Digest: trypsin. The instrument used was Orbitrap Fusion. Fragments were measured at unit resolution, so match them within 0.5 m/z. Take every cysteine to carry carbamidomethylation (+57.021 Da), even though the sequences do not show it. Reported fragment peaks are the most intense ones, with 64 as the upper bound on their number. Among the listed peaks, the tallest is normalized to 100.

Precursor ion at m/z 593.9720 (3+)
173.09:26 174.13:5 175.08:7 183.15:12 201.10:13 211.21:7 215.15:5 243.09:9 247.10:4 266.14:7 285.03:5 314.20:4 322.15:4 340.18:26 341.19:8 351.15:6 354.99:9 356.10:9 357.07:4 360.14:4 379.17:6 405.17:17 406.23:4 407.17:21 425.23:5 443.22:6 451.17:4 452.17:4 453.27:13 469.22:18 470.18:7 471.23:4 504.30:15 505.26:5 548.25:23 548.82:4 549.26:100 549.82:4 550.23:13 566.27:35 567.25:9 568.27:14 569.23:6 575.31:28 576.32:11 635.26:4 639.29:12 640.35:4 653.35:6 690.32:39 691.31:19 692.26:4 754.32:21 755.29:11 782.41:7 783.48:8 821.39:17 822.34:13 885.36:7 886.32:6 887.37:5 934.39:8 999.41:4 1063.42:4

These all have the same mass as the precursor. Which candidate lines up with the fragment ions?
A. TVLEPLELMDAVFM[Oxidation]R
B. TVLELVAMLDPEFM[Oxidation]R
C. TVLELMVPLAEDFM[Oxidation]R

Best fit: A
Matched ions (b and y): 13 for A, 6 for B and 7 for C.

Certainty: 0.99
Annotation:
175.08	y1
322.15	y2
469.22	y3
568.27	y4
639.29	y5
754.32	y6
885.36	y7
201.10	b2
314.20	b3
653.35	b6
782.41	b7
451.17	y3-H2O
183.15	b2-H2O
425.23	b4-H2O
635.26	b6-H2O
173.09	a2
470.18	y3 isotope
569.23	y4 isotope
640.35	y5 isotope
755.29	y6 isotope